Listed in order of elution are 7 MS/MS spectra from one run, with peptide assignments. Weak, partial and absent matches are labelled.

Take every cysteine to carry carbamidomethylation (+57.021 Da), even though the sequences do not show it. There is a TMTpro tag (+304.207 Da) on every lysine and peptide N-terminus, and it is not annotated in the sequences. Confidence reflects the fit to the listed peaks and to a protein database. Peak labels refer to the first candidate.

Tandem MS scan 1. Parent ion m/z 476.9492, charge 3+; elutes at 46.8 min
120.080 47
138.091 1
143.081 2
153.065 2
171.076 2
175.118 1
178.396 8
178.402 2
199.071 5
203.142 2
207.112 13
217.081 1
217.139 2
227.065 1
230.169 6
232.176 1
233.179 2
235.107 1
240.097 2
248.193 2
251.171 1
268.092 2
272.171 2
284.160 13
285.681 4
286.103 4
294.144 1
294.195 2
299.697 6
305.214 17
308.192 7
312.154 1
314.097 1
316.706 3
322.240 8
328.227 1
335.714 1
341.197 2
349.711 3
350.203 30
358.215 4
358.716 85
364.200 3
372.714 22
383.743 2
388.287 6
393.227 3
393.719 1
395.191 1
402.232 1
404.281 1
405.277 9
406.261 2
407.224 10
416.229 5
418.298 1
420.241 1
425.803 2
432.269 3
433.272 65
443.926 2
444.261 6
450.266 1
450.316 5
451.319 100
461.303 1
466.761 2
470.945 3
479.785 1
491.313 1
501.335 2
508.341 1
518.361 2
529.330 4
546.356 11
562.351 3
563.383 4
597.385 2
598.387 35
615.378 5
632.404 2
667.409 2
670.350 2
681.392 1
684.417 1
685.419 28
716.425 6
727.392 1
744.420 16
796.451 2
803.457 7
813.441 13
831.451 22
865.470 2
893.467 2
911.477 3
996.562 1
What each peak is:
| m/z | ion |
|---|---|
| 120.080 | F immonium |
| 171.076 | internal S(-18.01)E-CO |
| 199.071 | internal S(-18.01)E |
| 207.112 | internal SF-CO |
| 217.081 | internal ES |
| 235.107 | internal SF |
| 268.092 | internal S(-18.01)ES-H2O |
| 286.103 | internal S(-18.01)ES |
| 294.144 | internal LS(-18.01)E-H2O |
| 299.697 | y2²⁺ |
| 305.214 | intact tag |
| 312.154 | internal LS(-18.01)E |
| 405.277 | a1 |
| 433.272 | b1 |
| 451.319 | y1 |
| 470.945 | precursor-H2O³⁺ |
| 518.361 | a2 |
| 529.330 | b2-NH3 |
| 546.356 | b2 |
| 598.387 | y2 |
| 615.378 | b3 |
| 667.409 | y3-H2O |
| 685.419 | y3 |
| 716.425 | a4 |
| 727.392 | b4-NH3 |
| 744.420 | b4 |
| 796.451 | y4-H2O |
| 803.457 | a5 |
| 813.441 | b5-H2O |
| 831.451 | b5 |
| 865.470 | y5-H2O |
| 996.562 | y6 |
Assignment: QLS(-18.01)ESFK
P(correct): 90%
Not ruled out: none in contention
Molecular formula: C53[13C]14H107N11[15N]4O18

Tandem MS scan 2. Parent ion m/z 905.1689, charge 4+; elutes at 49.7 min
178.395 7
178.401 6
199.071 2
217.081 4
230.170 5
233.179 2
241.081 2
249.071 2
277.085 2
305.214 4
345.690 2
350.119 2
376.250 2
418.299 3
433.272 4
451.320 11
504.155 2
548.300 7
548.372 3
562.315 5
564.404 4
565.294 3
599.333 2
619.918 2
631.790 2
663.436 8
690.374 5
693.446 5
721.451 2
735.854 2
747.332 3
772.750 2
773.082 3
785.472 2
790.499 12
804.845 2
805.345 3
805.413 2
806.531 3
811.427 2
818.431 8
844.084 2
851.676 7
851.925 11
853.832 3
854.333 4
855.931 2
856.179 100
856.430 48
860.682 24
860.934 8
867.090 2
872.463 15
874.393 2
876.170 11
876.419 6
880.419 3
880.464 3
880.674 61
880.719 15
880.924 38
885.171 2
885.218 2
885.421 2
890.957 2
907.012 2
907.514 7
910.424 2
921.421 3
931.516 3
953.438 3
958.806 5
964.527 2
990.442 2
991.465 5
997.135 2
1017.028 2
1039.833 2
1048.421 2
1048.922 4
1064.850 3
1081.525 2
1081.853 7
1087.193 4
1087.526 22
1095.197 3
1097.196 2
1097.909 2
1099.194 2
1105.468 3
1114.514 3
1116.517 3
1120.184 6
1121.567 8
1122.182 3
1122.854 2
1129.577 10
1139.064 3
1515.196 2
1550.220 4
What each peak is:
| m/z | ion |
|---|---|
| 305.214 | intact tag |
| 433.272 | b1 |
| 451.320 | y1 |
| 548.300 | b2 |
| 564.404 | y2 |
| 619.918 | y5²⁺ |
| 663.436 | y6²⁺ |
| 693.446 | y3 |
| 785.472 | y8²⁺ |
| 805.413 | y14³⁺ |
| 806.531 | y4 |
| 853.832 | b12-H3PO4²⁺ |
| 854.333 | b12-H3PO4²⁺ iso1 |
| 880.419 | precursor-H3PO4⁴⁺ |
| 880.674 | precursor-H3PO4⁴⁺ iso1 |
| 880.924 | precursor-H3PO4⁴⁺ iso2 |
| 907.012 | y10²⁺ |
| 907.514 | y10²⁺ iso1 |
| 921.421 | b6 |
| 964.527 | y11²⁺ |
| 990.442 | b7-H3PO4 |
| 1105.468 | b8-H3PO4 |
Assignment: QN(+0.98)GSNDS(+79.97)DRYS(+79.97)DNEEDSKIELK selected as M+1
P(correct): 90%
Not ruled out: none in contention
Molecular formula: C125[13C]21H235N33[15N]6O62P2

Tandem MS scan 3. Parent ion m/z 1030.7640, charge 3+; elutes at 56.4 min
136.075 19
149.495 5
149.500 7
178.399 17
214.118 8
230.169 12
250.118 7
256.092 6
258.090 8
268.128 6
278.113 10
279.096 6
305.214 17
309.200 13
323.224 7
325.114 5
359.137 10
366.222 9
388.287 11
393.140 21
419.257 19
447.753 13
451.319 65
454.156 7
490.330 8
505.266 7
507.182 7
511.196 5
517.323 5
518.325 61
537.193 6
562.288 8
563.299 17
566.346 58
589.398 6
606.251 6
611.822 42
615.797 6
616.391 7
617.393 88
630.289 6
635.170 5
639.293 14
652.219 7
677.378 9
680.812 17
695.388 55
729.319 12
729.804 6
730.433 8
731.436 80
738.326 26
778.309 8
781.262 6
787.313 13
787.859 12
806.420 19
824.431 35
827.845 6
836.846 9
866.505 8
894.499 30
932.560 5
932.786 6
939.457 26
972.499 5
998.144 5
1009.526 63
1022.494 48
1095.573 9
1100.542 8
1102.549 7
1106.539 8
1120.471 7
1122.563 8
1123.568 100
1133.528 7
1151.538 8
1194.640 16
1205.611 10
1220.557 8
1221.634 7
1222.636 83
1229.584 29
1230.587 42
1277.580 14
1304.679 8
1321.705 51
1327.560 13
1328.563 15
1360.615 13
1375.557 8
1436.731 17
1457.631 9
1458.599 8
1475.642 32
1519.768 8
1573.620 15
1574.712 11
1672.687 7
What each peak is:
| m/z | ion |
|---|---|
| 136.075 | Y immonium |
| 214.118 | internal VN |
| 250.118 | internal NY-CO |
| 278.113 | internal NY |
| 279.096 | internal YD |
| 305.214 | intact tag |
| 393.140 | internal NYD |
| 419.257 | b1 |
| 451.319 | y1 |
| 490.330 | a2 |
| 507.182 | internal NYDN |
| 518.325 | b2 |
| 566.346 | y2 |
| 589.398 | a3 |
| 617.393 | b3 |
| 677.378 | y3-H2O |
| 695.388 | y3 |
| 731.436 | b4 |
| 806.420 | y4-H2O |
| 824.431 | y4 |
| 866.505 | a5 |
| 894.499 | b5 |
| 939.457 | y5 |
| 1009.526 | b6 |
| 1022.494 | y6-H3PO4 |
| 1095.573 | a7 |
| 1106.539 | b7-NH3 |
| 1120.471 | y6 |
| 1123.568 | b7 |
| 1151.538 | y7-H3PO4 |
| 1194.640 | a8 |
| 1205.611 | b8-NH3 |
| 1222.636 | b8 |
| 1304.679 | b9-NH3 |
| 1321.705 | b9 |
| 1375.557 | y9-H3PO4 |
| 1436.731 | b10 |
| 1519.768 | b11-H3PO4 |
Assignment: NVVNYDNVVDT(+79.97)GS(+79.97)ET(+79.97)DEEDK
P(correct): 98%
Not ruled out: none in contention
Molecular formula: C107[13C]14H193N26[15N]4O57P3

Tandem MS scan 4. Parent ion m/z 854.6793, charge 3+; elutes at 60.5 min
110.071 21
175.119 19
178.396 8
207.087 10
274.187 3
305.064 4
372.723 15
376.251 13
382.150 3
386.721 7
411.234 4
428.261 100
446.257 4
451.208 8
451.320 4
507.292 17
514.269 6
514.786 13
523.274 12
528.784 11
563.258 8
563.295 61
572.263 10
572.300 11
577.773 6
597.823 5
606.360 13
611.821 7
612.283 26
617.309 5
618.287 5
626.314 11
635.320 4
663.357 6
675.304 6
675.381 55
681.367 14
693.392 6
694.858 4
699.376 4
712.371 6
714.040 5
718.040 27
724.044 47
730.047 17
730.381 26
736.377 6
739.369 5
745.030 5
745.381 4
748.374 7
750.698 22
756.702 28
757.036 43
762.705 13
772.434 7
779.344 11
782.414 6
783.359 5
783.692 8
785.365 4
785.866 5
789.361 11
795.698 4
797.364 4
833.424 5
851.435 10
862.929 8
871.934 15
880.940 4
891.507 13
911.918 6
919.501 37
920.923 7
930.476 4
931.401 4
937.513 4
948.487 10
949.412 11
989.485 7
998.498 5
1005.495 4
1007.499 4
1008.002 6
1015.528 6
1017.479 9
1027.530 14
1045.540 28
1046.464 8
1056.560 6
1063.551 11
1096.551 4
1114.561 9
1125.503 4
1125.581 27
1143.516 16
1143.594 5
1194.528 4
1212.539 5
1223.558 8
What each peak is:
| m/z | ion |
|---|---|
| 110.071 | H immonium |
| 175.119 | y1 |
| 274.187 | y2 |
| 376.251 | b1 |
| 411.234 | y4-NH3 |
| 428.261 | y4 |
| 507.292 | b2 |
| 528.784 | b7-H3PO4²⁺ |
| 572.263 | y11-H3PO4²⁺ |
| 577.773 | b7²⁺ |
| 606.360 | b3 |
| 612.283 | b8-H3PO4²⁺ |
| 675.381 | b4-H3PO4 |
| 681.367 | y7-H3PO4 |
| 772.434 | b5-H3PO4 |
| 779.344 | y7 |
| 782.414 | y8-H3PO4 |
| 919.501 | b6-H3PO4 |
| 949.412 | y9-H3PO4 |
| 989.485 | a6 |
| 1017.479 | b6 |
| 1046.464 | y10-H3PO4 |
| 1056.560 | b7-H3PO4 |
| 1143.516 | y11-H3PO4 |
| 1223.558 | b8-H3PO4 |
Assignment: AMVS(+79.97)PFHS(+79.97)PPS(+79.97)TPSS(+79.97)PGVR
P(correct): 70%
Not ruled out: AMVS(+79.97)PFHS(+79.97)PPS(+79.97)TPS(+79.97)SPGVR - 10%; AMVS(+79.97)PFHS(+79.97)PPST(+79.97)PSS(+79.97)PGVR - 5%; AMVS(+79.97)PFHS(+79.97)PPS(+79.97)T(+79.97)PSSPGVR - 5%
The fragments leave the site open.

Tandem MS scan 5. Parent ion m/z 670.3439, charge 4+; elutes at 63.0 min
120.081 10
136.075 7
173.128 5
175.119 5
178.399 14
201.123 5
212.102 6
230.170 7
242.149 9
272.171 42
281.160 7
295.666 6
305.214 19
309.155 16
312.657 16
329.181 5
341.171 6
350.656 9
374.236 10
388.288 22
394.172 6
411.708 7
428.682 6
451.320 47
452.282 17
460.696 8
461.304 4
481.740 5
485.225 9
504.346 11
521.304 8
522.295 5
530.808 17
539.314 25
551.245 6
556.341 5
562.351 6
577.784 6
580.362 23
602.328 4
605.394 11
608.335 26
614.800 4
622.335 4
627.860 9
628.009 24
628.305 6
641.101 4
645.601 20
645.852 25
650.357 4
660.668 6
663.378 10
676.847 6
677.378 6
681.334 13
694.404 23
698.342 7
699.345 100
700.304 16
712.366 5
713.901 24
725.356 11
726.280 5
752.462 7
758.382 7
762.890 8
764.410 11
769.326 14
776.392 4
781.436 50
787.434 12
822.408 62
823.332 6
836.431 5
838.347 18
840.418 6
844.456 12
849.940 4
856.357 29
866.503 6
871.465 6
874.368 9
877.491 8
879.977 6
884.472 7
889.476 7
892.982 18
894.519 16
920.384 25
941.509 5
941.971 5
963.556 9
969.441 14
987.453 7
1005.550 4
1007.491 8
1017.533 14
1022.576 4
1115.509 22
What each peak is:
| m/z | ion |
|---|---|
| 120.081 | F immonium |
| 175.119 | y1 |
| 212.102 | internal PN |
| 272.171 | y2 |
| 305.214 | intact tag |
| 309.155 | internal PPN |
| 411.708 | y8-H3PO4²⁺ |
| 452.282 | b1 |
| 460.696 | y8²⁺ |
| 504.346 | internal AK |
| 521.304 | b2-H2O |
| 539.314 | b2 |
| 605.394 | internal TAK |
| 627.860 | y9-H3PO4²⁺ |
| 628.305 | y6-H3PO4 |
| 660.668 | y15³⁺ |
| 663.378 | y10-H3PO4²⁺ |
| 676.847 | y9²⁺ |
| 681.334 | b3-H2O |
| 699.345 | b3 |
| 712.366 | y10²⁺ |
| 713.901 | y11-H3PO4²⁺ |
| 725.356 | y7-H3PO4 |
| 726.280 | y6 |
| 752.462 | internal FTAK |
| 762.890 | y11²⁺ |
| 787.434 | y12-H3PO4²⁺ |
| 822.408 | y8-H3PO4 |
| 823.332 | y7 |
| 836.431 | y12²⁺ |
| 844.456 | y13-H3PO4²⁺ |
| 871.465 | b10-NH3²⁺ |
| 879.977 | b10²⁺ |
| 892.982 | y14-H3PO4²⁺ |
| 920.384 | y8 |
| 941.509 | y15-H3PO4²⁺ |
| 941.971 | y14²⁺ |
| 963.556 | internal PNFTAK |
| 1007.491 | b6 |
Assignment: FSCPPNFTAKPPASES(+79.97)PR
P(correct): 85%
Not ruled out: FSCPPNFTAKPPAS(+79.97)ESPR - 5%
The fragments leave the site open.
Molecular formula: C104[13C]14H183N26[15N]4O36PS

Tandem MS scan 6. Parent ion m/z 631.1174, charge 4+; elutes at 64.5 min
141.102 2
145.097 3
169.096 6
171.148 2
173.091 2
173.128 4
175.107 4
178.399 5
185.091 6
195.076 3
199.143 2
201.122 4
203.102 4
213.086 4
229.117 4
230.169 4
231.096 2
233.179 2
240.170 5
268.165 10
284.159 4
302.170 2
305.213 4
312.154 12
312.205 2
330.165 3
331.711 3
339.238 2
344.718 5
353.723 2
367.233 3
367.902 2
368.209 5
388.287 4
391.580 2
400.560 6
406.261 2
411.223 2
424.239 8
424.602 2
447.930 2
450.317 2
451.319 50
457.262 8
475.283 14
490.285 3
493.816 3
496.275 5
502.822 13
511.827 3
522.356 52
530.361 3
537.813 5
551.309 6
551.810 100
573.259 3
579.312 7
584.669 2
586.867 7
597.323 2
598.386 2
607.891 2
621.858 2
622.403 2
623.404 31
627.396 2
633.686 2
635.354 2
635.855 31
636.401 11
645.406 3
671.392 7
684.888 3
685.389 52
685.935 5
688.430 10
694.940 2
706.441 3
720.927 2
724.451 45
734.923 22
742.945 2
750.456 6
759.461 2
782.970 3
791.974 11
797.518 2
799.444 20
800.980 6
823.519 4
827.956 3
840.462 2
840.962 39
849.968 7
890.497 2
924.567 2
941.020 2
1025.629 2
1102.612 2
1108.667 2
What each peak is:
| m/z | ion |
|---|---|
| 141.102 | internal PA-CO |
| 145.097 | internal TA-CO |
| 169.096 | internal PA |
| 171.148 | internal VV-CO |
| 173.091 | internal TA |
| 173.128 | internal TV-CO |
| 175.107 | internal TT-CO |
| 185.091 | internal TT-H2O |
| 199.143 | internal VV |
| 201.122 | internal TV |
| 203.102 | internal TT |
| 213.086 | internal ET-H2O |
| 229.117 | internal VE |
| 231.096 | internal ET |
| 268.165 | internal PAV |
| 284.159 | internal TVT-H2O |
| 302.170 | internal TVT |
| 305.213 | intact tag |
| 312.154 | internal VET-H2O |
| 312.205 | y3²⁺ |
| 330.165 | internal VET |
| 353.723 | y4-H2O²⁺ |
| 367.233 | internal PAVV |
| 406.261 | b1 |
| 451.319 | y1 |
| 475.283 | b2-H3PO4 |
| 496.275 | internal PAVVE |
| 502.822 | b4-H3PO4²⁺ |
| 522.356 | y2 |
| 530.361 | internal PK |
| 551.810 | b4²⁺ |
| 573.259 | b2 |
| 586.867 | b6-H3PO4²⁺ |
| 597.323 | internal PAVVET |
| 623.404 | y3 |
| 635.855 | b6²⁺ |
| 636.401 | b7-H3PO4²⁺ |
| 685.389 | b7²⁺ |
| 685.935 | b8-H3PO4²⁺ |
| 706.441 | y4-H2O |
| 724.451 | y4 |
| 734.923 | b8²⁺ |
| 750.456 | b9-H3PO4²⁺ |
| 797.518 | internal PKPAV |
| 799.444 | b9²⁺ |
| 800.980 | b10-H3PO4²⁺ |
| 823.519 | y5 |
| 840.962 | b10-H2O²⁺ |
| 849.968 | b10²⁺ |
| 890.497 | b11-H2O²⁺ |
| 924.567 | y6 |
| 941.020 | b12-H2O²⁺ |
| 1102.612 | b4 |
Assignment: TS(+79.97)PKPAVVETVTTAK
P(correct): 98%
Not ruled out: none in contention
Molecular formula: C91[13C]21H193N20[15N]6O35P

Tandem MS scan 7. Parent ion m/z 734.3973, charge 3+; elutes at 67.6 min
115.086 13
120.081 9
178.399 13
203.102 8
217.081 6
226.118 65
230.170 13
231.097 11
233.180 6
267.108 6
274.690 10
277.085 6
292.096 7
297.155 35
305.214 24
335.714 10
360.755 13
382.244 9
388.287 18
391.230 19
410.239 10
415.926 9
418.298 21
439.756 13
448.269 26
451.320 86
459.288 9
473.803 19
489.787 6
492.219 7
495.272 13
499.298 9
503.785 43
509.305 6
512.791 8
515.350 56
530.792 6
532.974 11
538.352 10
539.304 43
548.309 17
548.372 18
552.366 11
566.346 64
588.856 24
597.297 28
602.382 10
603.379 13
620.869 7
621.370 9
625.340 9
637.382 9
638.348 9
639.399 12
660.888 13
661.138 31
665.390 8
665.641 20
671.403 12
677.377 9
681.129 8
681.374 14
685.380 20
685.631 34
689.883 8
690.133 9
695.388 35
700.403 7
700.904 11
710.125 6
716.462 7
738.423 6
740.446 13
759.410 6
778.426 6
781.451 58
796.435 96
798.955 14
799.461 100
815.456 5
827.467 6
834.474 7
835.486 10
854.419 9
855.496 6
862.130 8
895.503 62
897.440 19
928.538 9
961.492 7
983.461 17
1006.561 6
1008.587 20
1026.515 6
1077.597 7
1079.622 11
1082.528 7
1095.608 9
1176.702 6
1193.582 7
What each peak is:
| m/z | ion |
|---|---|
| 297.155 | internal PQA |
| 305.214 | intact tag |
| 410.239 | internal PQAI |
| 451.320 | y1 |
| 509.305 | internal PQAIV |
| 515.350 | b2 |
| 566.346 | y2 |
| 602.382 | b3 |
| 671.403 | b4-H3PO4 |
| 677.377 | y3-H2O |
| 695.388 | y3 |
| 778.426 | y4-H2O |
| 796.435 | y4 |
| 799.461 | b5-H3PO4 |
| 895.503 | y5 |
| 897.440 | b5 |
| 1008.587 | y6 |
| 1079.622 | y7 |
| 1095.608 | b8-H3PO4 |
| 1193.582 | b8 |
Assignment: PLSS(+79.97)QPQAIVTEDK
P(correct): 98%
Not ruled out: none in contention
Molecular formula: C81[13C]14H160N19[15N]4O33P

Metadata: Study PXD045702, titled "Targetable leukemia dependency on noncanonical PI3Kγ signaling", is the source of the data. organism=Homo sapiens. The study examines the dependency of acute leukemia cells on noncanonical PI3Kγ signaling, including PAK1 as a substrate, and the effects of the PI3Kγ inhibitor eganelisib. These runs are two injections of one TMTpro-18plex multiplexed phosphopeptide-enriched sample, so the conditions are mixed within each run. Sample conditions: extract: phosphopeptide enrichment (Fe-NTA). Proteins were proteolysed with trypsin. Mass spectrometer Orbitrap Fusion Lumos, fragmentation HCD.